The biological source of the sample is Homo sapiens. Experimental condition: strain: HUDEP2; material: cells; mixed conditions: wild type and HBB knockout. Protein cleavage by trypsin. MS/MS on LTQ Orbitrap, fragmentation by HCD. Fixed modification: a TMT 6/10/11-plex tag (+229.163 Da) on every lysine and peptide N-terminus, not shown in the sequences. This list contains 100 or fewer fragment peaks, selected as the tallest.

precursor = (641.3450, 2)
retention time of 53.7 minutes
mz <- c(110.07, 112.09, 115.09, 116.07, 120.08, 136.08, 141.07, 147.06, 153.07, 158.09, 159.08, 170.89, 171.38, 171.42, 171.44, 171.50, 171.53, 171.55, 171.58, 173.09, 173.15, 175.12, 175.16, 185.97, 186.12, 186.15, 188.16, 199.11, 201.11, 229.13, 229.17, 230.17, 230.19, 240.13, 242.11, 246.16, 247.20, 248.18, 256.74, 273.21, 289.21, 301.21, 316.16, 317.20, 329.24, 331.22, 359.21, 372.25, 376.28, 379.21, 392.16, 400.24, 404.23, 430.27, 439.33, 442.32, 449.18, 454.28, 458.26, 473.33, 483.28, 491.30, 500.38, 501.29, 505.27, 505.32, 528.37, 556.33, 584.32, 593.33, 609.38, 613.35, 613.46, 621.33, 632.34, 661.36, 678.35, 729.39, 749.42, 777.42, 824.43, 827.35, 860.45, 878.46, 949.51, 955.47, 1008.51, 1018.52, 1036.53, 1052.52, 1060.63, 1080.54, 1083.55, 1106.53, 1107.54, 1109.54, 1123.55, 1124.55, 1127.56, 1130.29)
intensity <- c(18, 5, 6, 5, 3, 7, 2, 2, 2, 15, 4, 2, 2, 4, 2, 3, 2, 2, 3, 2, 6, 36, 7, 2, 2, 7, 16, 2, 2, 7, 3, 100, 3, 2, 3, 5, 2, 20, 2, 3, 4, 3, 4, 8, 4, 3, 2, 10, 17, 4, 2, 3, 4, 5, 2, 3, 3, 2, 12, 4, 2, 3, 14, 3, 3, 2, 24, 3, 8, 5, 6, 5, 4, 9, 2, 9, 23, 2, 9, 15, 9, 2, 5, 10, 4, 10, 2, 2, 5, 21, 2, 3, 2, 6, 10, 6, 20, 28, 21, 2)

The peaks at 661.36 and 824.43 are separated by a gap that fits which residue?
The gap is 163.07, which matches tyrosine (Y), residue mass 163.06.

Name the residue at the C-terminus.
R, that is, arginine.

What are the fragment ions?
175.12 = y1 +R, 246.16 = y2 +A, 404.23 = y4 +AS, 505.27 = y5 +T, 661.36 = y7 +GV, 824.43 = y8 +Y, 955.47 = y9 +M, 458.26 = b2 +PM, 621.33 = b3 +Y, 678.35 = b4 +G, 777.42 = b5 +V, 878.46 = b6 +T, 949.51 = b7 +A, 1036.53 = b8 +S, 158.09 = y1-NH3, 229.13 = y2-NH3, 316.16 = y3-NH3, 860.45 = b6-H2O, 1018.52 = b8-H2O, 430.27 = a2, 593.33 = a3, 749.42 = a5, 632.34 = precursor-H2O^2, 112.09 = imm R-NH3, 136.08 = imm Y, 230.17 = whole tag

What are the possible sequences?
PMYGVTASAR
How sure: confident